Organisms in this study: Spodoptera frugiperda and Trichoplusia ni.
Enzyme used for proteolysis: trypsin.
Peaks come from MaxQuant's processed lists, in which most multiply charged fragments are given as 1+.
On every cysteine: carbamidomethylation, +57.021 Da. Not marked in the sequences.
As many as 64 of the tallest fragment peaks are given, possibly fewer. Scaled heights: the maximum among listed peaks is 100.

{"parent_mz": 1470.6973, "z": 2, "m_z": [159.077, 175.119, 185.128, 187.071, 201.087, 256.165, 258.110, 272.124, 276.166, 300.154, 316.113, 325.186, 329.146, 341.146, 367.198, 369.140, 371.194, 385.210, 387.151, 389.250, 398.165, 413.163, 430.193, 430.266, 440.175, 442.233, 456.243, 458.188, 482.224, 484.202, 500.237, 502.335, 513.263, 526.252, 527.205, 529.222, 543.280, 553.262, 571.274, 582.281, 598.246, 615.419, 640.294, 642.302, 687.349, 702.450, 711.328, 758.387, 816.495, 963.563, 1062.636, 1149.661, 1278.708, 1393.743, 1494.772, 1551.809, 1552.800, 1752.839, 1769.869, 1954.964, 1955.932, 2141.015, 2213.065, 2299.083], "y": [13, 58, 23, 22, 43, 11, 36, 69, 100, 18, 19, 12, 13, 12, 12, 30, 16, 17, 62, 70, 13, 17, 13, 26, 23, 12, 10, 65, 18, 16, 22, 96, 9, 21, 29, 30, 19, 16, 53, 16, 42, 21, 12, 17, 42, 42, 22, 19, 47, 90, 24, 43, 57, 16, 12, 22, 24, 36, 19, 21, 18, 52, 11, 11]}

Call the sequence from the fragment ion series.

The precursor's neutral mass is 2939.380 Da, given m/z 1470.6973 and charge 2+.

y series (read from the C-terminus; start 19.018, water plus a proton):
y1 175.119: +156.101 = R
y2 276.166: +101.047 = T
y3 389.250: +113.084 = L/I
y4 502.335: +113.085 = L/I
y5 615.419: +113.084 = L/I
y6 702.450: +87.031 = S
y7 816.495: +114.045 = N
y8 963.563: +147.068 = F
y9 1062.636: +99.073 = V
y10 1149.661: +87.025 = S
y11 1278.708: +129.047 = E
y12 1393.743: +115.035 = D
y13 1494.772: +101.029 = T
y14 1551.809: +57.037 = G
y ion 1769.869: +218.060 = perhaps A + M(+15.99), or M + S (order unknown)
y ion 1954.964: +185.095 = perhaps A + N, or G + Q (order unknown)
y ion 2141.015: +186.051 = perhaps A + D, or E + G (order unknown)
y ion 2299.083: +158.068 = perhaps A + S, or G + T (order unknown)
Interval from the last y ion to the full peptide (MH+): 641.30 = an unassigned stretch

Beginning at a proton (1.007), read the b ions from the N-terminus:
b ion 187.071: +186.064 = perhaps W, or A + D, or E + G (order unknown)
b ion 258.110: +71.039 = A
b ion 387.151: +129.041 = E
b ion 458.188: +71.037 = A
b ion 571.274: +113.086 = L/I

Across the two ladders, b 571.274 to the complement of y 2299.083: 71.04 = A

These singly charged ions give only part of the sequence: <gap 186.064>AEALA<gap 158.068><gap 186.051><gap 185.095><gap 218.060>GTDESVFNSLLLTR. L stands for leucine or isoleucine, which have the same mass.

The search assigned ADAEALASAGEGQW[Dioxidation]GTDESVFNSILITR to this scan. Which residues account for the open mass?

The gap of 186.064 is AD, calculated 186.064.
The gap of 158.068 is SA, calculated 158.069.
The gap of 186.051 is GE, calculated 186.064.
The gap of 185.095 is GQ, calculated 185.080.
The gap of 218.060 is W[Dioxidation], calculated 218.069.
Its calculated mass is 2939.378 Da, and the precursor gives 2939.380.

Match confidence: good
Fragment annotation:
mz,ion
175.119,y1
276.166,y2
389.250,y3
502.335,y4
615.419,y5
702.450,y6
816.495,y7
963.563,y8
1062.636,y9
1149.661,y10
1278.708,y11
1393.743,y12
1494.772,y13
1551.809,y14
1769.869,y15
1954.964,y17
2141.015,y19
2299.083,y21
187.071,b2
258.110,b3
387.151,b4
458.188,b5
571.274,b6
1752.839,y15-NH3
369.140,b4-H2O
440.175,b5-H2O
553.262,b6-H2O
711.328,b8-H2O
159.077,a2
430.193,a5
543.280,a6
185.128,internal-AL
201.087,internal-AE
256.165,internal-ALA
272.124,internal-AEA
316.113,internal-DAE
385.210,internal-AEAL
1552.800,y14 M+1